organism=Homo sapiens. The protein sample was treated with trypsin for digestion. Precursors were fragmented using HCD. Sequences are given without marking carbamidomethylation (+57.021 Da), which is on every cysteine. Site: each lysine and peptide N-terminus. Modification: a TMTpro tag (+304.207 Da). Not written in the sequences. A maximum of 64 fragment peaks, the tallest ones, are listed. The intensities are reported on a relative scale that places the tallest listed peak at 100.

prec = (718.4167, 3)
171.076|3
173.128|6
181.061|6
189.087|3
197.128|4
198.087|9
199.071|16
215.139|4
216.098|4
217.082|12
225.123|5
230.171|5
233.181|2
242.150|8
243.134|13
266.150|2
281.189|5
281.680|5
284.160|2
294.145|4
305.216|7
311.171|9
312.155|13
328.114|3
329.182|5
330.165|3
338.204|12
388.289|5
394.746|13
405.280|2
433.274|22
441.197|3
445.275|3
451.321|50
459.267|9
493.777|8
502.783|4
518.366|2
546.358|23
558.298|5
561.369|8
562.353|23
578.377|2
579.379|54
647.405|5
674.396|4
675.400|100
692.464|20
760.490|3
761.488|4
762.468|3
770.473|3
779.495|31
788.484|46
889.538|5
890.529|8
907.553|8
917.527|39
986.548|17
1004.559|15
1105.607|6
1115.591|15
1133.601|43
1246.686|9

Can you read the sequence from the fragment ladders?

The neutral mass calculated from the precursor m/z 718.4167 and charge 3+ is 2152.228 Da.

y series, reading in from the C-terminus, initial value water plus a proton (19.018):
y1 451.321: +432.303 = K(+304.21)
y2 579.379: +128.058 = Q
y3 692.464: +113.085 = L/I
y4 779.495: +87.031 = S
y5 907.553: +128.058 = Q
Difference between MH+ and the last y ion: 1245.68 = a stretch of undetermined residues

b series, read from the N-terminus, starting from a proton (1.007):
b1 433.274: +432.267 = Q with the terminal +304.21
b2 546.358: +113.084 = L/I
b3 675.400: +129.042 = E
b4 788.484: +113.084 = L/I
b5 917.527: +129.043 = E
b6 1004.559: +87.032 = S
b7 1133.601: +129.042 = E
b8 1246.686: +113.085 = L/I

matched_peptide = QLELESELQSLQK; calculated_mass = 2152.224 Da. The steps do not tell L from I, so the letters chosen there are not shown by the ladders.

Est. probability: 0.99
Labelled peaks: 189.087 internal ES-28; 198.087 internal QS-18; 199.071 internal ES-18; 215.139 internal LE-28; 216.098 internal QS; 217.082 internal ES; 225.123 internal LE-18; 242.150 internal LQ; 243.134 internal LE; 281.680 y2-17^2; 305.216 intact tag; 311.171 internal LQS-18; 312.155 internal LES-18; 329.182 internal LQS; 330.165 internal LES; 405.280 a1; 433.274 b1; 445.275 y5-18^2; 451.321 y1; 518.366 a2; 546.358 b2; 561.369 y2-18; 562.353 y2-17; 579.379 y2; 647.405 a3; 675.400 b3; 692.464 y3; 760.490 a4; 761.488 y4-18; 762.468 y4-17; 770.473 b4-18; 779.495 y4; 788.484 b4; 889.538 y5-18; 890.529 y5-17; 907.553 y5; 917.527 b5; 986.548 b6-18; 1004.559 b6; 1105.607 a7; 1115.591 b7-18; 1133.601 b7; 1246.686 b8